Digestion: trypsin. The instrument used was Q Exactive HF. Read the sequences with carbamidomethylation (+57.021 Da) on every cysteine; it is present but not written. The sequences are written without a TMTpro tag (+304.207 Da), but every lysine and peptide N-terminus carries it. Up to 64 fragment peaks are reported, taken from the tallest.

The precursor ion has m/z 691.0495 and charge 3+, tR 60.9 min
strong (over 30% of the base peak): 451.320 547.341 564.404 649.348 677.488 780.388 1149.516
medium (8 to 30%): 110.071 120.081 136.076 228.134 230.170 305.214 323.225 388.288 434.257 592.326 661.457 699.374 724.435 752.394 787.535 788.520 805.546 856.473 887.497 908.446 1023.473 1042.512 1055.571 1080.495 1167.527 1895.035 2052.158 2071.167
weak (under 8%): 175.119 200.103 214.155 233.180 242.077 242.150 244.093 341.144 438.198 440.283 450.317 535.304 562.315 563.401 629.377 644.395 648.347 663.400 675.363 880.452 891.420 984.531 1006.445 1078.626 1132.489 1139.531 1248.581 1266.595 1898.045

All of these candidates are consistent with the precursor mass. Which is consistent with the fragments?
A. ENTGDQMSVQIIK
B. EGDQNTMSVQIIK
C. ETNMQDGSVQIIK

Candidate C. In terms of matched b and y ions, the counts are 9 for A, 8 for B and 13 for C.

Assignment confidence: 99%
Identified fragments:
y1 451.320
y2 564.404
y3 677.488
y4 805.546
b1 434.257
b2 535.304
b3 649.348
b4 780.388
b5 908.446
b6 1023.473
b7 1080.495
b8 1167.527
b9 1266.595
y4-H2O 787.535
y4-NH3 788.520
b5-NH3 891.420
b6-NH3 1006.445
b8-H2O 1149.516
b9-H2O 1248.581
a4 752.394
a5 880.452
a8 1139.531
int QI-CO 214.155
int VQ 228.134
int QI 242.150
int QD 244.093
tag ion 305.214